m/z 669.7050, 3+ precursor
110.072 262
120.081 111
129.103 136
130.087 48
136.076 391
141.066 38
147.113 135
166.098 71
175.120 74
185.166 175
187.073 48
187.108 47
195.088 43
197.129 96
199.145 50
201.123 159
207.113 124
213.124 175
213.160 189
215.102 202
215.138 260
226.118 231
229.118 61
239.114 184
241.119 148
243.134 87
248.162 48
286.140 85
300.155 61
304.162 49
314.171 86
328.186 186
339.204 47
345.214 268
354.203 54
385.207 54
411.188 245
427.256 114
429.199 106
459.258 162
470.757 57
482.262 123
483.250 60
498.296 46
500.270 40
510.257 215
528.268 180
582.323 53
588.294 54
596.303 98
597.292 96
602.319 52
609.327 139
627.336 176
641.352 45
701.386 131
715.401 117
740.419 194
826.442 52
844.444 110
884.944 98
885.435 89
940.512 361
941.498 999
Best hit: ELADVVLVDIPQLE[Methyl]NPTK (85%)
Modified residues: methylation on E14
Chemical formula: C90H151N21O30
Explained intensity: 45%
Backbone bonds with an ion: 13 of 17
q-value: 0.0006
Protein match: Malate dehydrogenase (mdh, P49814)
Residues: 28-45
Organism: Bacillus subtilis
Matched peaks: y8 940.512, y3 345.214, a2 215.138, b4-H2O 411.188, b5-H2O 510.257, b7 740.419, y3-NH3 328.186, b5 528.268, b6 627.336, y4 459.258, b6-H2O 609.327, y1-H2O 129.103, y1 147.113, internal PQLE[Methyl] 482.262, y6 715.401, internal DVVL 427.256, b4 429.199, internal PQLE[Methyl]N 596.303, b2 243.134, b3 314.171, internal ADV 286.140, internal LAD 300.155, y8(2+) 470.757, internal QLE[Methyl] 385.207, y5 602.319, y7-NH3 826.442, y2 248.162, y1-NH3 130.087, internal IPQ 339.204, a5 500.270

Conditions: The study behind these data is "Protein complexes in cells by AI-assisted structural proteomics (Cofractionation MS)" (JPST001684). The sample originates from Bacillus subtilis subsp. subtilis str. 168. Sample conditions: strain: 168. The proteins underwent trypsin digestion. Instrument = Q Exactive.